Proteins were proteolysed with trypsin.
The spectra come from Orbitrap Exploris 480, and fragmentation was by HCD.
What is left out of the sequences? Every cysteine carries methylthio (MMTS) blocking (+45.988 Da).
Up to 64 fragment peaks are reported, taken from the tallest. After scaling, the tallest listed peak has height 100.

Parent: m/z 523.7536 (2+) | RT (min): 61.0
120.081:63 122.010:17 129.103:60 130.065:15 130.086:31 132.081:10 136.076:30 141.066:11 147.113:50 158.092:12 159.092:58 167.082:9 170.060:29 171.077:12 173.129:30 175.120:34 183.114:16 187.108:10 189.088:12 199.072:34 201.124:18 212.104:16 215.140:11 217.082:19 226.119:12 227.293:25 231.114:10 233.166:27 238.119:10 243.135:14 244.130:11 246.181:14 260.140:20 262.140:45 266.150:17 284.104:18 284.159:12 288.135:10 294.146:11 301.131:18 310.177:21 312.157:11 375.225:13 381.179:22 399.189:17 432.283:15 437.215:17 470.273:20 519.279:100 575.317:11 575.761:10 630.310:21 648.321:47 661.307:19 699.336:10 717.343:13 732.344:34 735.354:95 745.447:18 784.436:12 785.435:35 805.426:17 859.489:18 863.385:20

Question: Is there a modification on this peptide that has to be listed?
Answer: Yes, the following: cyclisation to pyroglutamate on the N-terminus.

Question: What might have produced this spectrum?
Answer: (-17.03)-QSLSEGSLDK, probability 0.99

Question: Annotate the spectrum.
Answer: y1-H2O+ at 129.10; y1-NH3+ at 130.09; y1+ at 147.11; a2+ at 171.08; b2+ at 199.07; y2-H2O+ at 244.13; y5++ at 260.14; y2+ at 262.14; a3+ at 284.16; b3-H2O+ at 294.15; b3+ at 312.16; y3+ at 375.23; b4-H2O+ at 381.18; b4+ at 399.19; y5+ at 519.28; y6-H2O+ at 630.31; y6+ at 648.32; y7-H2O+ at 717.34; y7+ at 735.35

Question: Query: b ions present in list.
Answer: b2, b3 and b4.

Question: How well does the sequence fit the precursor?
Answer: Taking 523.7537 as the calculated m/z, the error equals -0.1 ppm.

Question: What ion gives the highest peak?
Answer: The ion at m/z 519.279 is y5+, corresponding to the last 5 residues (GSLDK), charge 1+.

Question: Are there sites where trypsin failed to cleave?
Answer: Zero.